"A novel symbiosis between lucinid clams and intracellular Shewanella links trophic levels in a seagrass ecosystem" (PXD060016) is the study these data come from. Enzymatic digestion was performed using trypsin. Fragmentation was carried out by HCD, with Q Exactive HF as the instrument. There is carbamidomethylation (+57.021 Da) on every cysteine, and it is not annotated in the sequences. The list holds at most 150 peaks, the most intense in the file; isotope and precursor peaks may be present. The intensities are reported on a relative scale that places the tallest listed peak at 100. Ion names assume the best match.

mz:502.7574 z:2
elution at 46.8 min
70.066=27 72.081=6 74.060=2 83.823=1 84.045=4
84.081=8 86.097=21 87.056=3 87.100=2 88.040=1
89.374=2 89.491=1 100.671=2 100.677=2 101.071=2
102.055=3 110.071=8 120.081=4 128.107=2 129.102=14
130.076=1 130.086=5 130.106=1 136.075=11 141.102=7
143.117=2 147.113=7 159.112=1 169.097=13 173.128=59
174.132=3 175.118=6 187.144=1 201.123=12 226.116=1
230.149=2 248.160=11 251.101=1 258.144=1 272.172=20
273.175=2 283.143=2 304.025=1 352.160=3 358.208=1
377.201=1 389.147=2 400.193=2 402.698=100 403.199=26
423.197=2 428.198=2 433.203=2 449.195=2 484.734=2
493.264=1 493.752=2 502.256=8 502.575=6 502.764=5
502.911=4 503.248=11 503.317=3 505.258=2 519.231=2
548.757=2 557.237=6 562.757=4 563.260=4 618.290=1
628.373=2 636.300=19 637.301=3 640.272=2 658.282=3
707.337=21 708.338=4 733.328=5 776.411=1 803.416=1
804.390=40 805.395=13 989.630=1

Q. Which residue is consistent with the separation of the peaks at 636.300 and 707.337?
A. The observed gap, 71.037, agrees with the residue mass of alanine (A), 71.037.

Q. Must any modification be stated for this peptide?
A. No, none.

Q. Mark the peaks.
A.
| m/z | ion |
|---|---|
| 147.113 | y1 +K |
| 248.160 | y2 +T |
| 377.201 | y3 +E |
| 505.258 | y4 +Q |
| 636.300 | y5 +M |
| 707.337 | y6 +A |
| 804.390 | y7 +P |
| 402.698 | y7(2+) |
| 201.123 | b2 +SI |
| 129.102 | y1-18 |
| 130.086 | y1-17 |
| 230.149 | y2-18 |
| 618.290 | y5-18 |
| 173.128 | a2 |
| 493.752 | prec-18(2+) |
| 141.102 | int PA-28 |
| 169.097 | int PA |
| 389.147 | int MQE |
| 428.198 | int PAMQ |
| 557.237 | int PAMQE |
| 658.282 | int PAMQET |
| 70.066 | P immonium |
| 74.060 | T immonium |
| 84.045 | E-18 immonium |
| 84.081 | K-17 immonium |
| 86.097 | L/I immonium |
| 101.071 | Q immonium |
| 102.055 | E immonium |
| 87.100 | L/I immonium M+1 |
| 130.106 | y1-18 M+1 |
| 174.132 | a2 M+1 |
| 403.199 | y7(2+) M+1 |
| 637.301 | y5 M+1 |
| 708.338 | y6 M+1 |
| 805.395 | y7 M+1 |

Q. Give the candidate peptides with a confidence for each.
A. SIPAMQETK
Reliability: 0.99

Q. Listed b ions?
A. b2.

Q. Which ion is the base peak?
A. m/z 402.698 is due to y7(2+), that is, the last 7 residues (PAMQETK), charge 2+.

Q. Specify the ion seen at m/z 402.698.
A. Ion y7(2+) is the peak at m/z 402.698: the last 7 residues (PAMQETK), charge 2+.